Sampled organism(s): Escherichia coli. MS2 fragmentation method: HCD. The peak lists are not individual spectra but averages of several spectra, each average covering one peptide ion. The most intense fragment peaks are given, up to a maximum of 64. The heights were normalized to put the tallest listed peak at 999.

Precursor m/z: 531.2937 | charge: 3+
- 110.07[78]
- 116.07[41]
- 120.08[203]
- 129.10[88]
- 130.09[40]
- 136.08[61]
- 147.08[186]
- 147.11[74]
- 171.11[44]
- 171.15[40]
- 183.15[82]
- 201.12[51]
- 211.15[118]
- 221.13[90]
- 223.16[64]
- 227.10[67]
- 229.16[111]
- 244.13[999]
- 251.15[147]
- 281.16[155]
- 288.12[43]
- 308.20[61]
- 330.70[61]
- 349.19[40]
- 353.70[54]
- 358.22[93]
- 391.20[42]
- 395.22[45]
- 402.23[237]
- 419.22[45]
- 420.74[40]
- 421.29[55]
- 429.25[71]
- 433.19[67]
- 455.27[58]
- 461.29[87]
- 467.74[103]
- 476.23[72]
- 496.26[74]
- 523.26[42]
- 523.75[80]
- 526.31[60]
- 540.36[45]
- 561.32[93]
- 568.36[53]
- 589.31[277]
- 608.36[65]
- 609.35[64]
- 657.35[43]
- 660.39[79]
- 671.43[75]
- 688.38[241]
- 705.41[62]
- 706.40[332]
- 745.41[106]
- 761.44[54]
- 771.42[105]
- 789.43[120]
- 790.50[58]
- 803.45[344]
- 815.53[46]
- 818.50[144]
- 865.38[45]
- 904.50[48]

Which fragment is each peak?
* 147.11 = y1
* 349.19 = y3
* 496.26 = y4
* 609.35 = y5
* 706.40 = y6
* 353.70 = y6(2+)
* 803.45 = y7
* 402.23 = y7(2+)
* 904.50 = y8
* 476.23 = b4
* 589.31 = b5
* 688.38 = b6
* 789.43 = b7
* 395.22 = b7(2+)
* 129.10 = y1-H2O
* 130.09 = y1-NH3
* 771.42 = b7-H2O
* 561.32 = a5
* 660.39 = a6
* 761.44 = a7
* 308.20 = internal PPL
* 358.22 = internal PLF
* 429.25 = internal PLFA
* 455.27 = internal PPLF
* 526.31 = internal PPLFA
* 657.35 = internal PPLFAM
* 120.08 = imm F

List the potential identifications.
DGRFIVTPPLFAMK, 0.99

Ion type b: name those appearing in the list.
b4, b5, b6 and b7.

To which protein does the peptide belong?
Chaperone protein FimC (fimC, P31697), residues 81 to 94.

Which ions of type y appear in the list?
y1, y3, y4, y5, y6, y7 and y8.

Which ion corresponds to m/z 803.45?
That's y7 at m/z 803.45, in other words the last 7 residues (PPLFAMK), charge 1+.